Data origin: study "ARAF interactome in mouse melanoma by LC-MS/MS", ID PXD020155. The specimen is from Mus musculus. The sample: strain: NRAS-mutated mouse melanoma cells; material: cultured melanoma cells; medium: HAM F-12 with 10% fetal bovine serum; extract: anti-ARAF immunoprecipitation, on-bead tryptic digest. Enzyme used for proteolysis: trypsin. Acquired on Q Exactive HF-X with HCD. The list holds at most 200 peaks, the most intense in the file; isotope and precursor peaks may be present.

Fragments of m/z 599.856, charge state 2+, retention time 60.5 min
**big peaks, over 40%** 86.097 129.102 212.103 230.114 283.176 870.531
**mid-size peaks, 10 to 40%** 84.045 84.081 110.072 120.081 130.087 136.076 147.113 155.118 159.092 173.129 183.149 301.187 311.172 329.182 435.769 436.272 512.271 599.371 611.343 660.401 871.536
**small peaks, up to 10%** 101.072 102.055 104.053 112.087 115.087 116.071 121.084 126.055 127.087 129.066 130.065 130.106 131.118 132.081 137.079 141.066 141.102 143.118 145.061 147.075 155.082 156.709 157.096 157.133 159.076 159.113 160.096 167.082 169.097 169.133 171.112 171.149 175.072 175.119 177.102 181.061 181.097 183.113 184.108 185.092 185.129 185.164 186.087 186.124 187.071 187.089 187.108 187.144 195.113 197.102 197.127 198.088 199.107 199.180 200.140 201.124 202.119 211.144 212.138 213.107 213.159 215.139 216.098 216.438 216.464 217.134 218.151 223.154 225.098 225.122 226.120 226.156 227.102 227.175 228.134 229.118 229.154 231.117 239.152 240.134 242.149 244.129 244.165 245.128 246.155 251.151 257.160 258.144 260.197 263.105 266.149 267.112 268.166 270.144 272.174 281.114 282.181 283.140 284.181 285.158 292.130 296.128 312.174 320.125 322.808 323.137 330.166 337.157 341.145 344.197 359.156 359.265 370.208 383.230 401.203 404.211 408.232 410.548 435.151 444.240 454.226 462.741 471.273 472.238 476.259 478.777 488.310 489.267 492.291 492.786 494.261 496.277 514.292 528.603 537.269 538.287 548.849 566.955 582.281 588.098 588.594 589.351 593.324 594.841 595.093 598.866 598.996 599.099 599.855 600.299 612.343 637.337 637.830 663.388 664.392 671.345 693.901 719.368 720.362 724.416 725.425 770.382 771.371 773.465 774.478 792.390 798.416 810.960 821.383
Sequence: AGTVPLATEVLK (almost certain, 99%)
Share of listed intensity explained: 46%; Cleavages seen: 8 of 11; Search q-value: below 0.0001; Neutral mass: 1197.697 Da
Explained peaks:
84.045  imm(E-H2O)
84.081  imm(K-NH3)
86.097  imm(L/I)
101.072  a2
102.055  imm(E)
129.066  b2
129.102  y1-H2O
130.087  y1-NH3
130.106  y1-H2O M+1
147.113  y1
202.119  a3
212.103  b3-H2O
213.107  b3-H2O M+1
230.114  b3
231.117  b3 M+1
240.134  GTV-H2O internal
258.144  GTV internal
260.197  y2
282.181  PLA internal
301.187  a4
311.172  b4-H2O
312.174  b4-H2O M+1
329.182  b4
330.166  TEV internal
359.265  y3
383.230  PLAT internal
401.203  ATEV internal
435.769  y8^2
436.272  y8^2 M+1
488.310  y4
512.271  PLATE internal
589.351  y5
599.855  prec^2
611.343  PLATEV internal
612.343  PLATEV internal M+1
870.531  y8
871.536  y8 M+1